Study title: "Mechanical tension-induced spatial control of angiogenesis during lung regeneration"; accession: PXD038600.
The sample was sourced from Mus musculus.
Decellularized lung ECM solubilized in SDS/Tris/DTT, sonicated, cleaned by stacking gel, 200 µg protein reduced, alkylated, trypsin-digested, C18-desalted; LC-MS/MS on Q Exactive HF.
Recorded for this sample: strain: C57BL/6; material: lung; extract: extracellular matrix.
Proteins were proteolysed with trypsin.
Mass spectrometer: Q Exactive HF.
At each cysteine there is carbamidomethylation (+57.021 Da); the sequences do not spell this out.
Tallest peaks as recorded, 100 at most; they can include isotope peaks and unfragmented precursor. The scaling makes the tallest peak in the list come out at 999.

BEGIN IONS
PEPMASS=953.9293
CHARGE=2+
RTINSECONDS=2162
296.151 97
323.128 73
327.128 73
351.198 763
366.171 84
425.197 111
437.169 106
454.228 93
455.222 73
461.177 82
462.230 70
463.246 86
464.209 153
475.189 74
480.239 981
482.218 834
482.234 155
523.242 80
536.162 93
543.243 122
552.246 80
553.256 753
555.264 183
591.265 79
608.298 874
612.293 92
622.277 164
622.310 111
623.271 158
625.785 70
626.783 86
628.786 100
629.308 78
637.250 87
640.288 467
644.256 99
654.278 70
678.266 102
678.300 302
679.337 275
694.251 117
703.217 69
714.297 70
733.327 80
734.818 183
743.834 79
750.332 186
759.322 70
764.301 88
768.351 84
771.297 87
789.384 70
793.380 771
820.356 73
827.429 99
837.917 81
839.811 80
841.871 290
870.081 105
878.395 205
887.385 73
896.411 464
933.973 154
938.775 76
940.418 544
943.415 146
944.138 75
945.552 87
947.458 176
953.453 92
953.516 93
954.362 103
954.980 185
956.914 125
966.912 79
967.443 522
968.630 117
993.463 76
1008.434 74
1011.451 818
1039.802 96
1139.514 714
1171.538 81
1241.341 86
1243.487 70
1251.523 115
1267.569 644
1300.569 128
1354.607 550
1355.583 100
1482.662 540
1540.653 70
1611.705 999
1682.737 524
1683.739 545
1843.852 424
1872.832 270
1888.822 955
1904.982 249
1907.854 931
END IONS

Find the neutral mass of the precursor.
1905.844 Da, the result of (m/z minus 1.00728) times 2.

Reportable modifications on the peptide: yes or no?
Yes. Modification(s): cyclisation to pyroglutamate on the N-terminus and oxidation on M11.

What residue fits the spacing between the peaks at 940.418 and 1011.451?
Spacing 71.033 -> alanine (A), residue mass 71.037.

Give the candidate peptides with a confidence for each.
[-17.0265]-QLAEGASQQAM[+15.9949]NAQEGFK
Match confidence: 0.99
Close rivals: none

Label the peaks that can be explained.
351.198 = y3, 425.197 = b4, 454.228 = a5, 461.177 = int QAM[+15.9949]N, 462.230 = y4-H2O, 464.209 = b5-H2O, 480.239 = y4, 482.218 = b5, 553.256 = b6, 591.265 = y5-NH3, 608.298 = y5, 612.293 = a7, 622.277 = b7-H2O, 623.271 = b7-NH3, 625.785 = y11-NH3²⁺, 640.288 = b7, 679.337 = y6, 733.327 = y14-NH3²⁺, 750.332 = b8-H2O, 768.351 = b8, 793.380 = y7, 841.871 = y16²⁺, 878.395 = b9-H2O, 896.411 = b9, 940.418 = y8, 947.458 = y9-CH4SO, 967.443 = b10, 993.463 = y9-H2O, 1011.451 = y9, 1139.514 = y10, 1267.569 = y11, 1354.607 = y12, 1482.662 = y14, 1611.705 = y15, 1682.737 = y16, 1683.739 = y16 M+1